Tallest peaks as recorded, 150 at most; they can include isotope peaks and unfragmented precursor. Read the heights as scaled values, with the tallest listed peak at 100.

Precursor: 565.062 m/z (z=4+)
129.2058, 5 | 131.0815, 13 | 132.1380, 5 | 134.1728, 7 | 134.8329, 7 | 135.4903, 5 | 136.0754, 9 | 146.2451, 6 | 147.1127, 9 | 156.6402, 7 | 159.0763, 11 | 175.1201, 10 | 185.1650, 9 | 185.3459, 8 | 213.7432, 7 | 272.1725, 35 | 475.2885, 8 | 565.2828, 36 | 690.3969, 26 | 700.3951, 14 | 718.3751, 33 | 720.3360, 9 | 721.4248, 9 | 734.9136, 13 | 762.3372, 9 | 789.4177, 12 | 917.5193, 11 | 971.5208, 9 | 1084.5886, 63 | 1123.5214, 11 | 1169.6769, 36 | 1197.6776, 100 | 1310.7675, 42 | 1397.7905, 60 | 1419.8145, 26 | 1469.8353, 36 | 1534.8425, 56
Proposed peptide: IRDERPGFLILSAANEQLSK
Estimated confidence: fairly high, 90%
Mods: none; Molecular formula: C99H165N29O31; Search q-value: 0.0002
Ion assignments:
int(SA-28): 131.0815
y1: 147.1127
int(SA): 159.0763
y4: 475.2885
b12-18^2: 690.3969
y6: 718.3751
b13^2: 734.9136
y7: 789.4177
b8: 971.5208
b9: 1084.5886
a10: 1169.6769
b10: 1197.6776
b11: 1310.7675
b12: 1397.7905

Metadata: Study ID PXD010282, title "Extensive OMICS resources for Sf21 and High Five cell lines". The study covers Spodoptera frugiperda and Trichoplusia ni. The sample: strain: High Five; material: cells; extract: tryptic peptides, high pH reversed-phase prefractionated; method: MaxQuant Andromeda peak list, HCD FTMS. The sample was digested using trypsin. Fragment m/z values are singly charged equivalents where a charge could be assigned, and as recorded otherwise.